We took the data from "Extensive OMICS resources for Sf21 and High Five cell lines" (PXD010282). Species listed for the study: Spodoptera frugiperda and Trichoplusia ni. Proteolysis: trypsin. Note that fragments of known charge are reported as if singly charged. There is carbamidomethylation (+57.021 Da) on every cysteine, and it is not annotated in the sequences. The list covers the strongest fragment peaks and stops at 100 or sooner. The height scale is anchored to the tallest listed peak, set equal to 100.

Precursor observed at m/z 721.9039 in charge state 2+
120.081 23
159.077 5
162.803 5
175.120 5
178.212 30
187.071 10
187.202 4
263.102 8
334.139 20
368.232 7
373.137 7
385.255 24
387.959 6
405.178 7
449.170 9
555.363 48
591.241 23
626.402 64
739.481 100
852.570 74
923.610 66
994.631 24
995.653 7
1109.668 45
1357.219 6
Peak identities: 175.120 y1; 385.255 y3; 555.363 y5; 626.402 y6; 739.481 y7; 852.570 y8; 923.610 y9; 994.631 y10; 1109.668 y11; 187.071 b2; 334.139 b3; 449.170 b4; 591.241 b6; 368.232 y3-NH3; 159.077 a2; 263.102 internal FD; 405.178 internal AFDA; 120.081 F immonium
Call: DAFDAAILAGLPIR
Estimated confidence: 0.99
Also possible: none close
Calculated monoisotopic mass: 1441.7929 Da
Precursor error: +0.2 ppm
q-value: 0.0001
Measured neutral mass: 1441.793 Da